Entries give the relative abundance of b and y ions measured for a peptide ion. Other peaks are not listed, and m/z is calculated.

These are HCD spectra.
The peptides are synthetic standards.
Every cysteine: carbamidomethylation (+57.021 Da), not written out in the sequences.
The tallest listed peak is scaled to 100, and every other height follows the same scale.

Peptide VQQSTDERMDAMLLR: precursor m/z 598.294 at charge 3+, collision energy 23
(228.134, 34) "b2"
(356.193, 5) "b3"
(443.225, 1) "b4"
(503.270, 1) "y8 2+"
(567.792, 13) "y9 2+"
(603.365, 3) "y5"
(625.305, 3) "y10 2+"
(659.299, 2) "b6"
(675.829, 6) "y11 2+"
(718.392, 2) "y6"
(719.345, 26) "y12 2+"
(783.374, 100) "y13 2+"
(847.403, 6) "y14 2+"

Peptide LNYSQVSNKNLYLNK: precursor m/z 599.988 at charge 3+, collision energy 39
(147.113, 43) "y1"
(228.134, 100) "b2"
(261.156, 94) "y2"
(374.240, 36) "y3"
(391.198, 33) "b3"
(446.766, 2) "y7 2+"
(478.230, 6) "b4"
(503.788, 4) "y8 2+"
(517.767, 1) "b9 2+"
(537.303, 34) "y4"
(547.304, 6) "y9 2+"
(596.838, 3) "y10 2+"
(650.387, 12) "y5"
(660.867, 1) "y11 2+"
(704.383, 6) "y12 2+"
(705.357, 2) "b6"
(764.430, 16) "y6"
(826.426, 2) "b14 2+"
(892.525, 7) "y7"
(1006.568, 6) "y8"
(1034.526, 4) "b9"
(1093.600, 20) "y9"
(1148.569, 3) "b10"
(1192.668, 7) "y10"
(1320.727, 2) "y11"
(1407.759, 2) "y12"

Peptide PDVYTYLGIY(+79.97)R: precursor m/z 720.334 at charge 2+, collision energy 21
(175.119, 7) "y1"
(213.087, 32) "b2"
(312.155, 63) "b3"
(418.149, 23) "y2"
(475.219, 34) "b4"
(531.233, 12) "y3"
(576.266, 24) "b5"
(588.254, 100) "y4"
(614.294, 6) "y9 2+"
(701.338, 55) "y5"
(739.330, 27) "b6"
(852.414, 44) "b7"
(864.402, 56) "y6"
(909.435, 8) "b8"
(965.449, 74) "y7"
(1022.519, 11) "b9"
(1128.513, 65) "y8"
(1227.581, 22) "y9"
(1265.549, 2) "b10"
(1342.608, 6) "y10"

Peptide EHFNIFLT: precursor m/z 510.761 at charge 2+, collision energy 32
(120.066, 47) "y1"
(233.150, 18) "y2"
(267.109, 23) "b2"
(414.177, 18) "b3"
(528.220, 36) "b4"
(641.304, 100) "b5"
(788.373, 68) "b6"

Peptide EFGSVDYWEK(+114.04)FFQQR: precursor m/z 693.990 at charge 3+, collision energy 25
(175.119, 10) "y1"
(216.122, 2) "y3 2+"
(277.118, 12) "b2"
(289.656, 8) "y4 2+"
(303.178, 19) "y2"
(363.190, 5) "y5 2+"
(431.236, 41) "y3"
(548.780, 13) "y7 2+"
(578.305, 64) "y4"
(641.820, 42) "y8 2+"
(723.352, 40) "y9 2+"
(725.373, 69) "y5"
(780.865, 99) "y10 2+"
(798.330, 2) "b7"
(830.399, 59) "y11 2+"
(873.915, 19) "y12 2+"
(902.426, 100) "y13 2+"
(967.511, 16) "y6"
(975.960, 6) "y14 2+"
(1096.553, 17) "y7"
(1282.633, 9) "y8"

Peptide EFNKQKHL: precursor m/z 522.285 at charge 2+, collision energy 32
(269.161, 100) "y2"
(384.230, 12) "y6 2+"
(397.256, 16) "y3"
(456.738, 55) "b7 2+"
(457.764, 29) "y7 2+"
(525.314, 21) "y4"
(647.315, 16) "b5"
(653.409, 22) "y5"
(767.452, 29) "y6"
(775.410, 20) "b6"

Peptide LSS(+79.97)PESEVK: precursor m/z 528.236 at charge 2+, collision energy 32
(147.113, 20) "y1"
(201.123, 21) "b2"
(246.181, 30) "y2"
(344.679, 46) "y6 2+"
(368.122, 9) "b3"
(375.224, 5) "y3"
(462.256, 33) "y4"
(471.694, 2) "y8 2+"
(591.298, 22) "y5"
(594.217, 1) "b5"
(688.351, 100) "y6"
(855.350, 13) "y7"
(942.382, 25) "y8"

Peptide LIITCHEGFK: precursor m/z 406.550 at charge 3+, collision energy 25
(147.113, 8) "y1"
(227.175, 19) "b2"
(351.203, 4) "y3"
(389.171, 11) "y6 2+"
(439.695, 40) "y7 2+"
(480.245, 5) "y4"
(496.237, 100) "y8 2+"
(552.779, 17) "y9 2+"
(617.304, 8) "y5"
(777.335, 23) "y6"
(878.383, 36) "y7"

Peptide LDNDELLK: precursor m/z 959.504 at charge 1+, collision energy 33
(147.113, 23) "y1"
(229.118, 13) "b2"
(260.197, 34) "y2"
(343.161, 16) "b3"
(373.281, 38) "y3"
(458.188, 47) "b4"
(502.324, 29) "y4"
(587.231, 100) "b5"
(617.350, 9) "y5"
(700.315, 40) "b6"
(731.393, 35) "y6"
(846.420, 7) "y7"